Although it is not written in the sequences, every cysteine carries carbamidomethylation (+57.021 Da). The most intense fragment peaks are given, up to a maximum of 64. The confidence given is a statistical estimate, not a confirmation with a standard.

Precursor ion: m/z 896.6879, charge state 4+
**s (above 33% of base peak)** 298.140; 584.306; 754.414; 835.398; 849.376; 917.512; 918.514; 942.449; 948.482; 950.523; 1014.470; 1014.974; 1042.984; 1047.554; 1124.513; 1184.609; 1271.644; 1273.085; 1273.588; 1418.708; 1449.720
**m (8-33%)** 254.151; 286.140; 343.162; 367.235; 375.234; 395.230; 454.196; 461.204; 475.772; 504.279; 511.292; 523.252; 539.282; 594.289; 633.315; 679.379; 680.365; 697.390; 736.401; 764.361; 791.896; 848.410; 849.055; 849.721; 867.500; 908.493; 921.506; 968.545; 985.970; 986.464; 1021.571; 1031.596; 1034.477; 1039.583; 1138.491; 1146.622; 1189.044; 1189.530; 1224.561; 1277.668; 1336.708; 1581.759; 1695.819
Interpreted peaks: 375.234: y3; 504.279: y4; 633.315: y5; 764.361: y6; 835.398: y7; 948.482: y8; 1047.554: y9; 1184.609: y10; 1271.644: y11; 1418.708: y12; 1581.759: y13; 1695.819: y14; 848.410: y14^2+; 942.449: y16^2+; 985.970: y17^2+; 1014.470: y18^2+; 1042.984: y19^2+; 1124.513: y20^2+; 1189.044: y21^2+; 1224.561: y22^2+; 1273.085: y23^2+; 849.055: y23^3+; 286.140: b3; 584.306: b6; 697.390: b7; 754.414: b8; 867.500: b9; 968.545: b10; 1039.583: b11; 1336.708: b14; 1034.477: y19-NH3^2+; 454.196: b5-NH3; 679.379: b7-H2O; 680.365: b7-NH3; 736.401: b8-H2O; 950.523: b10-H2O; 1021.571: b11-H2O; 298.140: int. PAE; 461.204: int. PAEY; 986.464: y17^2+ iso1; 1014.974: y18^2+ iso1; 1273.588: y23^2+ iso1
Shortlist:
1. LGDQGLLGITAPAEYGGSGMNYFSHVIAMEELSR (confident)
Modified residues: none
Calculated mass: 3582.7123 Da
Precursor mass error: +2.8 ppm
Share of listed intensity explained: 74%
Cleavages seen: 26 of 33
Observed mass: 3582.722 Da

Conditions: The runs appear to be proteomic (1 µg total) injections of what may be sand samples, possibly extracted with acetic acid. They fall into two groups (e1 and e2) with three runs each. Protease used: trypsin. Precursors were fragmented using HCD.